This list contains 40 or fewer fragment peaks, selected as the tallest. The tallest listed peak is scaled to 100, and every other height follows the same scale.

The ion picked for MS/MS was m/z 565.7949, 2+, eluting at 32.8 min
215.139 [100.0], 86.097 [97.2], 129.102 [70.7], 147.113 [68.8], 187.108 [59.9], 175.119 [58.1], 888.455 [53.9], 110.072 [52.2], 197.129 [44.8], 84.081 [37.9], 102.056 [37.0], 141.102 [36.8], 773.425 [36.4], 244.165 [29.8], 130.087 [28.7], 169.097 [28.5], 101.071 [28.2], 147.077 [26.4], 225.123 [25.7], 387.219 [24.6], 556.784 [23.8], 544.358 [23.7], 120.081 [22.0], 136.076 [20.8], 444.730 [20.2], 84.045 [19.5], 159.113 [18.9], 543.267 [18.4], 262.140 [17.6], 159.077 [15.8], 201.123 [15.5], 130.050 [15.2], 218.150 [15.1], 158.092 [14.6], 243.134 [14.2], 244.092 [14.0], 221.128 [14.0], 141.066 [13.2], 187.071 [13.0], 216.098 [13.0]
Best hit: ELDGGDALRGK
Posterior probability: 90%
Other contenders: -
Chemical formula: C46H79N15O18; Precursor error: +2.2 ppm; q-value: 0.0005; Protein: Thioredoxin domain-containing protein (C35B1.5, O45060); Location: 17-27; Organism: Caenorhabditis elegans; Precursor neutral mass: 1129.575 Da
Fragment annotation: 84.05 [immonium E-H2O], 84.08 [immonium K-NH3], 86.10 [immonium L/I], 102.06 [a1], 129.10 [y1-H2O], 130.09 [y1-NH3], 147.11 [y1], 159.08 [DA-CO internal], 187.07 [DA internal], 187.11 [y2-NH3], 215.14 [a2], 225.12 [b2-H2O], 243.13 [b2], 244.09 [GDA internal], 387.22 [y8²⁺], 444.73 [y9²⁺], 544.36 [y5], 556.78 [precursor-H2O²⁺], 773.43 [y8], 888.46 [y9]

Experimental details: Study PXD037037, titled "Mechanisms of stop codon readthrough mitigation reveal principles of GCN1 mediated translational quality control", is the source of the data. Organisms in this study: Caenorhabditis elegans and Homo sapiens. Protein digestion was performed with trypsin. MS instrument: Q Exactive HF | fragmentation: HCD.